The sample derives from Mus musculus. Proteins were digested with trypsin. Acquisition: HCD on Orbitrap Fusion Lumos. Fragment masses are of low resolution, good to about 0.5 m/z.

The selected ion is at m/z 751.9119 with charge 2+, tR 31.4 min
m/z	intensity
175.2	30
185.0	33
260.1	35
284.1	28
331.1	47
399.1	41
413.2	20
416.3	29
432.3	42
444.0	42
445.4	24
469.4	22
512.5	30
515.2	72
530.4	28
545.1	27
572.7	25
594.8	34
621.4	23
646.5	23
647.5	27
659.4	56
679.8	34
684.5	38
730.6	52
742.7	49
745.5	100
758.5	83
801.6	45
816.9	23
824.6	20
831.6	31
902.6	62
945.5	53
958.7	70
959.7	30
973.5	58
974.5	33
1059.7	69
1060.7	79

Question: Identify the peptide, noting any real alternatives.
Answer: SGDALTTVVVKQER
Confidence: very strong, 99%

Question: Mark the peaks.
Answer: 175.2 = y(1) | 260.1 = b(3) | 331.1 = b(4) | 416.3 = a(5) | 432.3 = y(3) | 530.4 = y(9) 2+ | 646.5 = b(7) | 659.4 = y(5) | 742.7 = parent-H2O 2+ | 745.5 = b(8) | 758.5 = y(6) | 958.7 = y(8) | 959.7 = y(8) isotope | 1059.7 = y(9)

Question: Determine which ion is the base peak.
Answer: The ion at m/z 745.5 is b(8), corresponding to the first 8 residues (SGDALTTV), charge 1+.

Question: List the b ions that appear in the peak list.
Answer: b3, b4, b7 and b8.

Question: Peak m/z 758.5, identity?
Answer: m/z 758.5, ion y(6), the last 6 residues (VVKQER), charge 1+.

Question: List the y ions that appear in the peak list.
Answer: y1, y3, y5, y6, y8 and y9.